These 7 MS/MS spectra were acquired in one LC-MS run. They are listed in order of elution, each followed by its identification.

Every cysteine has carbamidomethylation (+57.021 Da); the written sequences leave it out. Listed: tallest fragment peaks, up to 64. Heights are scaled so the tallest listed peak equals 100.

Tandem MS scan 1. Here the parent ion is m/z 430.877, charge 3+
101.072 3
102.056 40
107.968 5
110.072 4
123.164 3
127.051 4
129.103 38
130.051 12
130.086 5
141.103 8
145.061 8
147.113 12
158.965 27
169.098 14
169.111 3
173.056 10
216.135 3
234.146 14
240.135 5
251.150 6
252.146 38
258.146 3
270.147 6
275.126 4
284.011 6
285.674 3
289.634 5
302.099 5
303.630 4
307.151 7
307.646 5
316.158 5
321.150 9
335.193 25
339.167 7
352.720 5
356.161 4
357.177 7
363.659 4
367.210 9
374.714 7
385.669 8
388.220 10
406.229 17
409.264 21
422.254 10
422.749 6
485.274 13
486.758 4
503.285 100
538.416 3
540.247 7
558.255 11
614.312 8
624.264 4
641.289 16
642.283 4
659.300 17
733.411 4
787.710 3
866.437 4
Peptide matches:
1. DGEKQTEPATSK 90%
Peaks accounted for: {"imm. Q": 101.072, "imm. E": 102.056, "y1-H2O": 129.103, "y1-NH3": 130.086, "PA-CO internal": 141.103, "a2": 145.061, "y1": 147.113, "PA internal": 169.098, "b2": 173.056, "y2-H2O": 216.135, "y2": 234.146, "EK-H2O internal": 240.135, "y5^2+": 252.146, "EK internal": 258.146, "PAT internal": 270.147, "b3": 302.099, "b6-H2O^2+": 321.150, "y3": 335.193, "PATS internal": 357.177, "b7-H2O^2+": 385.669, "y4-H2O": 388.220, "y4": 406.229, "y5-H2O": 485.274, "y9-NH3^2+": 486.758, "y5": 503.285, "b5-H2O": 540.247, "b5": 558.255, "y6-H2O": 614.312, "b6-H2O": 641.289, "b6": 659.300}

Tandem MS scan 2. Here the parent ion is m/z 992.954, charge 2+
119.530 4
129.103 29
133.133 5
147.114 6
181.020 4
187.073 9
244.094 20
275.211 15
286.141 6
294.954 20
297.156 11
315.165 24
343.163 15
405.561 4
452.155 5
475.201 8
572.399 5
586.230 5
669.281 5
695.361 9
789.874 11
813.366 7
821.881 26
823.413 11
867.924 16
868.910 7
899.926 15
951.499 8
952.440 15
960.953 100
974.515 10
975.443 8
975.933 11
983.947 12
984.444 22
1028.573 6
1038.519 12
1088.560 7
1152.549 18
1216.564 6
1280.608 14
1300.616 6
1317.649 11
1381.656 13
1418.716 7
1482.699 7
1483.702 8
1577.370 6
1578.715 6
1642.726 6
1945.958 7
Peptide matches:
1. GEGVCTTQNSQQCM[Oxidation]LKK 99%
Peaks accounted for: {"y1-H2O": 129.103, "y1": 147.114, "b2": 187.073, "b3": 244.094, "y2": 275.211, "EGV internal": 286.141, "a4": 315.165, "b4": 343.163, "b6-H2O": 586.230, "y5": 695.361, "y13-CH4SO^2+": 789.874, "y13-NH3^2+": 813.366, "y13^2+": 821.881, "y6": 823.413, "y15-CH4SO^2+": 867.924, "y15^2+": 899.926, "parent-CH4SO^2+": 960.953, "y8-CH4SO": 974.515, "parent-H2O^2+": 983.947, "parent-NH3^2+": 984.444, "y8": 1038.519, "y9-CH4SO": 1088.560, "y9": 1152.549, "y10": 1280.608, "y11": 1381.656, "y12-CH4SO": 1418.716, "y12": 1482.699, "y12 isotope": 1483.702, "y13": 1642.726}

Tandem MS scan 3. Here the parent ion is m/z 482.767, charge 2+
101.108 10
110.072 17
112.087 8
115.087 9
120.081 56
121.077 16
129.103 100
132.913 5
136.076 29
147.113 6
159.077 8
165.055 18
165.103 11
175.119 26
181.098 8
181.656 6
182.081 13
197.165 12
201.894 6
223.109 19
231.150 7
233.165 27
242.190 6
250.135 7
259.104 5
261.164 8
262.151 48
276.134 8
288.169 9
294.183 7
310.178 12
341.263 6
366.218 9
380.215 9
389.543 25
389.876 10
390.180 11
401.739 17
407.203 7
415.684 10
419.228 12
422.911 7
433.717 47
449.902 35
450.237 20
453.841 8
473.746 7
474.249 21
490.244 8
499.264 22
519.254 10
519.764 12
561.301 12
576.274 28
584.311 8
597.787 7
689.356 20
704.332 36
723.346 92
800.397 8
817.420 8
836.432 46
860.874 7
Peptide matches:
1. KLFGQESR 99%
Peaks accounted for: {"a1": 101.108, "imm. R-NH3": 112.087, "imm. F": 120.081, "y1": 175.119, "b2": 242.190, "y2": 262.151, "parent-NH3^2+": 474.249, "y4": 519.254, "y5": 576.274, "y6": 723.346, "y7": 836.432}

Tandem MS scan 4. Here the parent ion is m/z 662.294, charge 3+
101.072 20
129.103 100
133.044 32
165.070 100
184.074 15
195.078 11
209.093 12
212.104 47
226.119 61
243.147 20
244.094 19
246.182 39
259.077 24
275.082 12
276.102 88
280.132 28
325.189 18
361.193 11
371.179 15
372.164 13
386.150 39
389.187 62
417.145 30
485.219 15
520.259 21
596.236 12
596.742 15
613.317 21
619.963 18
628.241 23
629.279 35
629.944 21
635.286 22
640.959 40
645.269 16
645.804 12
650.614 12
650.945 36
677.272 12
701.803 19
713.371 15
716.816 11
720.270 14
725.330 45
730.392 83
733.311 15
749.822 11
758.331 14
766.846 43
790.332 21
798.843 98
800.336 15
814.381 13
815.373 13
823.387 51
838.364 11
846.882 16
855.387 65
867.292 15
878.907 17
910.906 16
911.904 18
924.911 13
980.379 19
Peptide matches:
1. M[Oxidation]QIM[Oxidation]CCRNEPLCNKV 90%
Peaks accounted for: {"imm. Q": 101.072, "imm. C(cam)": 133.044, "b2-CH4SO": 212.104, "y2": 246.182, "b2-NH3": 259.077, "b2": 276.102, "b3-CH4SO": 325.189, "a3": 361.193, "b3-H2O": 371.179, "b3-NH3": 372.164, "b3": 389.187, "PLCN internal": 485.219, "y4": 520.259, "PLCNK internal": 613.317, "b9^2+": 628.241, "parent-CH4SO^3+": 640.959, "y6-NH3": 713.371, "y11-NH3^2+": 716.816, "y11^2+": 725.330, "y6": 730.392, "b11^2+": 733.311, "y12-CH4SO^2+": 766.846, "y12-NH3^2+": 790.332, "y12^2+": 798.843, "y13-CH4SO^2+": 823.387, "y13-NH3^2+": 846.882, "y13^2+": 855.387, "y14-NH3^2+": 910.906}

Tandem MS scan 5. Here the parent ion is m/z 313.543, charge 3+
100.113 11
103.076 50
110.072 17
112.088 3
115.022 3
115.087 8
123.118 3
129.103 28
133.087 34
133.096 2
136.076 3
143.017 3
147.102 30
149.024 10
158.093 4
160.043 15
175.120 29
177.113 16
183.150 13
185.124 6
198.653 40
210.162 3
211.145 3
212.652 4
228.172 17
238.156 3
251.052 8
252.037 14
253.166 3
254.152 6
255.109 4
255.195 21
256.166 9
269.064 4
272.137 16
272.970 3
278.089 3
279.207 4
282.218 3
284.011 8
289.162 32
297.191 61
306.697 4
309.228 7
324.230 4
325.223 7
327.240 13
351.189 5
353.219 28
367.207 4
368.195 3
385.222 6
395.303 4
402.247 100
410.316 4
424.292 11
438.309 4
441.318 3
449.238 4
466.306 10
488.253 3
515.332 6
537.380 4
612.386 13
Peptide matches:
1. VKVPILNR 90%
Peaks accounted for: {"imm. R-NH3": 112.088, "y1-NH3": 158.093, "y1": 175.120, "b2-H2O": 210.162, "b2-NH3": 211.145, "b4^2+": 212.652, "b2": 228.172, "y2-NH3": 272.137, "y2": 289.162, "y5^2+": 306.697, "b3-H2O": 309.228, "PIL internal": 324.230, "KVP internal": 325.223, "b3": 327.240, "y3-NH3": 385.222, "y3": 402.247, "b4": 424.292, "KVPI internal": 438.309, "y4": 515.332, "b5": 537.380, "y5": 612.386}

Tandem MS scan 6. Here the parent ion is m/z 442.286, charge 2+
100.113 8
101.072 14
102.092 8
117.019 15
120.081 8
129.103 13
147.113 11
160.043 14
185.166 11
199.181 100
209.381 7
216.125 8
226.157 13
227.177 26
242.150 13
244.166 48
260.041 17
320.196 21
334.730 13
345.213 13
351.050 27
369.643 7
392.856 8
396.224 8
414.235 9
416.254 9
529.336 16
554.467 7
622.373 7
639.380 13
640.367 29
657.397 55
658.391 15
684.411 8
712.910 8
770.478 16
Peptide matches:
1. LLQLATPK 99%
Peaks accounted for: {"imm. Q": 101.072, "y1-H2O": 129.103, "y1": 147.113, "a2": 199.181, "y2-H2O": 226.157, "b2": 227.177, "LQ internal": 242.150, "y2": 244.166, "y6-H2O^2+": 320.196, "y3": 345.213, "QLAT internal": 414.235, "y4": 416.254, "y5": 529.336, "y6-H2O": 639.380, "y6-NH3": 640.367, "y6": 657.397, "y7": 770.478}

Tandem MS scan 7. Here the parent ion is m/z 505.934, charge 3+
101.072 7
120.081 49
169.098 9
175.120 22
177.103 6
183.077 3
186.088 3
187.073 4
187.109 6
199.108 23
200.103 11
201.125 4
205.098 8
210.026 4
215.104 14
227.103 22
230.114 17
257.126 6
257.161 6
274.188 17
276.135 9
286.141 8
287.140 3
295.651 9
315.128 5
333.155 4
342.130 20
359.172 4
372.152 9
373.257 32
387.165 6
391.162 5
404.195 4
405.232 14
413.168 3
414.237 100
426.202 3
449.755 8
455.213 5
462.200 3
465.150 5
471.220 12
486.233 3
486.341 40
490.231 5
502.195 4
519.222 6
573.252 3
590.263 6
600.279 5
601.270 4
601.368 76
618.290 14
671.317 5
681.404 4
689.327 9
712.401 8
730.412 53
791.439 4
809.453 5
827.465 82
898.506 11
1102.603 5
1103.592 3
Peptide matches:
1. VDAQGFAPEDLVVR 99%
Peaks accounted for: {"imm. Q": 101.072, "imm. F": 120.081, "AP internal": 169.098, "y1": 175.120, "GF-CO internal": 177.103, "QG internal": 186.088, "DA internal": 187.073, "a2": 187.109, "PE-CO internal": 199.108, "AQ internal": 200.103, "GF internal": 205.098, "b2": 215.104, "PE internal": 227.103, "AQG internal": 257.126, "y2-NH3": 257.161, "y2": 274.188, "GFA internal": 276.135, "b3": 286.141, "DAQ internal": 315.128, "QGF internal": 333.155, "PED internal": 342.130, "DAQG internal": 372.152, "y3": 373.257, "AQGF internal": 404.195, "y7-H2O^2+": 405.232, "APED internal": 413.168, "y7^2+": 414.237, "y8^2+": 449.755, "PEDL internal": 455.213, "b5": 471.220, "y4": 486.341, "b6-H2O": 600.279, "b6-NH3": 601.270, "y5": 601.368, "b6": 618.290, "b7-H2O": 671.317, "b7": 689.327, "y6-H2O": 712.401, "y6": 730.412, "y7-H2O": 809.453, "y7": 827.465, "y8": 898.506}

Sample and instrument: The sample originates from Mus musculus. Conditions of this sample: material: sperm; extract: acid-extracted protein, gel band of protamine 1 and 2. Proteins were digested with trypsin. The instrument was Q Exactive.